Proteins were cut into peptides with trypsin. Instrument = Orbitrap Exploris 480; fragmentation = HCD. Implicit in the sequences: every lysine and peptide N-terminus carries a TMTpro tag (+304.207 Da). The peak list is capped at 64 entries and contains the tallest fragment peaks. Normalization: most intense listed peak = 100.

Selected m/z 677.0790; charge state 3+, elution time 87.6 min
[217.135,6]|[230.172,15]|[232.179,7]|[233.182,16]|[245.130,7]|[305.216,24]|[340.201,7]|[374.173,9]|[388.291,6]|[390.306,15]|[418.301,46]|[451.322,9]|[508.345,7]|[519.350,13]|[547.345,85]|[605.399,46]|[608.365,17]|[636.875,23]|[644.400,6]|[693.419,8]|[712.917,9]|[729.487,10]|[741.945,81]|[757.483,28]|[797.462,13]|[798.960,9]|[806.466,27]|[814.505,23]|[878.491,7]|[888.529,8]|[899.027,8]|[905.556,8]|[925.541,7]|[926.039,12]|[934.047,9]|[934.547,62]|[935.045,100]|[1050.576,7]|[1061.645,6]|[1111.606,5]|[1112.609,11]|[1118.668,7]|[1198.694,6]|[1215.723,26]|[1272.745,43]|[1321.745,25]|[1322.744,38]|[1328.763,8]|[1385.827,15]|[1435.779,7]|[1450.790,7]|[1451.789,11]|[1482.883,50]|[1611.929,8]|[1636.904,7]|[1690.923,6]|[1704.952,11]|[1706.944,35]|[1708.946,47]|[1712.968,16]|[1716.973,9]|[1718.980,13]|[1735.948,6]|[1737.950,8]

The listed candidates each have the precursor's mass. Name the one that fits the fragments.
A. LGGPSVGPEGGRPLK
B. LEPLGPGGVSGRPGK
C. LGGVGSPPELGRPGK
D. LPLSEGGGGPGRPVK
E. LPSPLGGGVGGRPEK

B, LEPLGPGGVSGRPGK. The matched b and y ions number 4 for A, 22 for B, 7 for C, 4 for D and 4 for E.

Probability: 0.99
Explained peaks: 305.216 whole tag, 390.306 a1+, 418.301 b1+, 451.322 y1+, 508.345 y2+, 519.350 a2+, 547.345 b2+, 605.399 y3+, 608.365 y10++, 636.875 y11++, 644.400 b3+, 693.419 y12++, 712.917 b12++, 729.487 a4+, 741.945 y13++, 757.483 b4+, 797.462 y14-H2O++, 806.466 y14++, 814.505 b5+, 888.529 y6-NH3+, 905.556 y6+, 1061.645 y8+, 1118.668 y9+, 1198.694 y10-NH3+, 1215.723 y10+, 1272.745 y11+, 1385.827 y12+, 1482.883 y13+, 1611.929 y14+